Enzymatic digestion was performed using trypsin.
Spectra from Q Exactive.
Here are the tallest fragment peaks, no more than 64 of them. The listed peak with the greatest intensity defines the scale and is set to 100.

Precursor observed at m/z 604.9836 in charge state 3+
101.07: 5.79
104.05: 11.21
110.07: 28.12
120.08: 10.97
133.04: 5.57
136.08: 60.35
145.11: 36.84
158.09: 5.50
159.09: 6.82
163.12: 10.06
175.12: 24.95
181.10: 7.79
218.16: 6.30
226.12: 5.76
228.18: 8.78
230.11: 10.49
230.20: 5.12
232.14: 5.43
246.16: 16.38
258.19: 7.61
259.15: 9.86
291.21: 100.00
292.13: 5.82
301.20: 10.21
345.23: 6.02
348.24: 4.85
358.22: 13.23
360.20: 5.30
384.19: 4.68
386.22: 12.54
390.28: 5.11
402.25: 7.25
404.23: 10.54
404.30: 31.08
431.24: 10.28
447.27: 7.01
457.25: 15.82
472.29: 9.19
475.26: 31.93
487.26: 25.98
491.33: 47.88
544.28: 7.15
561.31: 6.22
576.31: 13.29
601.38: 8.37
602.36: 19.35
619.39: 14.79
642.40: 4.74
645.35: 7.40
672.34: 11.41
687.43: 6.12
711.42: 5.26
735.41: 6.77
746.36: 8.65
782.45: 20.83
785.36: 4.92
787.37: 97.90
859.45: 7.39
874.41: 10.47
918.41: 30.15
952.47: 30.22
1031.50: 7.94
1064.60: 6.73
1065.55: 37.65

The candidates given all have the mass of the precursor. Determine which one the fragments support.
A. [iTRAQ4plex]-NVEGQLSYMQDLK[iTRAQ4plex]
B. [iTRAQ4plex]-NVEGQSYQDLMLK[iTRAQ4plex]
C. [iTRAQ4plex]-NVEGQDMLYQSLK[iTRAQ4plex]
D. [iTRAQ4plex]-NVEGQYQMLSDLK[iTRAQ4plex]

Answer: C, [iTRAQ4plex]-NVEGQDMLYQSLK[iTRAQ4plex]. Matched b and y ions stand at 7 for A, 7 for B, 13 for C and 7 for D.

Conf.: very strong, 99%
Peak labels: 291.21 = y1, 787.37 = b6, 136.08 = immonium Y, 491.33 = y3, 145.11 = whole tag, 404.30 = y2, 918.41 = b7, 487.26 = b3, 782.45 = y5, 602.36 = y4-17, 619.39 = y4, 358.22 = b2, 672.34 = b5, 104.05 = immonium M, 301.20 = y4-18^2+, 259.15 = b1, 601.38 = y4-18, 1031.50 = b8, 544.28 = b4, 292.13 = YQ internal, 101.07 = immonium Q